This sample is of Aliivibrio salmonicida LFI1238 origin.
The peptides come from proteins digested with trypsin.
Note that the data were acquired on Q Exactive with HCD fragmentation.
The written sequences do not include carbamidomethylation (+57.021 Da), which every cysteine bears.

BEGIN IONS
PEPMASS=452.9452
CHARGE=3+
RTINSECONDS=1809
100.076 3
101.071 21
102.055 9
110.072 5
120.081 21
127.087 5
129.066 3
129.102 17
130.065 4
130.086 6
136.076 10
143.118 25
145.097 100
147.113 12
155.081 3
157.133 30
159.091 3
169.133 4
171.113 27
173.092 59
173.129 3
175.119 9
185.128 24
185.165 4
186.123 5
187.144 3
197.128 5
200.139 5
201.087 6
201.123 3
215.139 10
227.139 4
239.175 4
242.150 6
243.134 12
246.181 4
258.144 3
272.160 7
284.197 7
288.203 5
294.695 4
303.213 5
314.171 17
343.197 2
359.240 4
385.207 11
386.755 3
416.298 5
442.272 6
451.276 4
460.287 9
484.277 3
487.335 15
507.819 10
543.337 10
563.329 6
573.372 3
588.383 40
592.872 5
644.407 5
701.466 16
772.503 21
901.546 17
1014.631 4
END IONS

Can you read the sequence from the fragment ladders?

The precursor ion (m/z 452.9452, charge 3+) has a neutral mass of 1355.814 Da.

y series, read from the C-terminus, starting from water plus a proton (19.018):
y1 147.113: +128.095 = K
y2 303.213: +156.100 = R
y3 416.298: +113.085 = L/I
y4 487.335: +71.037 = A
y5 588.383: +101.048 = T
y6 701.466: +113.083 = L/I
y7 772.503: +71.037 = A
y8 901.546: +129.043 = E
y9 1014.631: +113.085 = L/I
The whole peptide (MH+) lies 342.19 above the last y ion, matching a mass that would fit R + W

Reading from the N-terminal end, the b series starts at a proton (1.007):
b2 173.092: +172.085 = a mass that would fit A + T
b3 272.160: +99.068 = V
b4 343.197: +71.037 = A

Together the steps give {172.085}VALEALTALRK, with each open stretch written as its mass. Any L could be I.

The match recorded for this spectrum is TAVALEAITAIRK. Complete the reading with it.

The gap of 172.085 is TA, calculated 172.085.
The whole peptide comes to 1355.814 Da, against 1355.814 measured.

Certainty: high
Interpreted peaks:
imm. E: 102.055
y1-H2O: 129.102
y1-NH3: 130.086
internal AV-CO: 143.118
a2: 145.097
y1: 147.113
b2-H2O: 155.081
internal AL-CO: 157.133
internal AV: 171.113
b2: 173.092
internal AL: 185.128
internal IT-CO: 187.144
internal IT-H2O: 197.128
y3-NH3(2+): 200.139
internal EA: 201.087
internal IT: 215.139
internal AVA: 242.150
internal LE: 243.134
b3: 272.160
internal VAL: 284.197
y5(2+): 294.695
y2: 303.213
internal ALE: 314.171
b4: 343.197
internal ALEA: 385.207
y7(2+): 386.755
y3: 416.298
y8-H2O(2+): 442.272
y8(2+): 451.276
y4: 487.335
y9(2+): 507.819
y10(2+): 543.337
y5: 588.383
y11(2+): 592.872
y6: 701.466
y7: 772.503
y8: 901.546
y9: 1014.631